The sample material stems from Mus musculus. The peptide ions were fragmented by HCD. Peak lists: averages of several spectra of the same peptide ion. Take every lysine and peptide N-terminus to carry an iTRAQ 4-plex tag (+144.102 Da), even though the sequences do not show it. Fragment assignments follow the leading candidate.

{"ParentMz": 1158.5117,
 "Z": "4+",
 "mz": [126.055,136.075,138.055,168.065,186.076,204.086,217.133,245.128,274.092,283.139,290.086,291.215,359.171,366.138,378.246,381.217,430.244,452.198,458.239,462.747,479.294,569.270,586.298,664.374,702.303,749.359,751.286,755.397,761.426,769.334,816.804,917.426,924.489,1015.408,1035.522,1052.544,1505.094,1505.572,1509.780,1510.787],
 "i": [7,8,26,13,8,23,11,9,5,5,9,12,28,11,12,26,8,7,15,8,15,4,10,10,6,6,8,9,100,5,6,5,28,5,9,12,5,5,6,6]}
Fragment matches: 291.215 = y(1)+ +K, 378.246 = y(2)+ +S, 479.294 = y(3)+ +T, 664.374 = y(5)+ +GQ, 761.426 = y(6)+ +P, 381.217 = y(6)++, 924.489 = y(7)+ +Y, 462.747 = y(7)++, 1052.544 = y(8)+ +Q, 1509.780 = y(12)+, 755.397 = y(12)++, 769.334 = b(5)+, 1015.408 = b(7)+ +MD, 751.286 = b(11)++, 816.804 = b(12)++ +M, 1505.094 = b(25)++, 1035.522 = y(8)-NH3+, 917.426 = b(7)-H3PO4+, 702.303 = b(11)-H3PO4++, 217.133 = internal ML-CO, 245.128 = internal ML, 283.139 = internal PGQ, 359.171 = internal PFN, 458.239 = internal PFNV, 586.298 = internal PFNVQ, 749.359 = internal PFNVQY, 136.075 = imm Y, 1505.572 = b(25)++ M+1, 1510.787 = y(12)+ M+1
Possible peptides:
1. VRSS[Phospho]DMDQQDDMLSGMENSNVSENDIPFNVQYPGQTSK, probability 45%
2. VRS[Phospho]SDMDQQDDMLSGMENSNVSENDIPFNVQYPGQTSK, probability 40%
Species: Mus musculus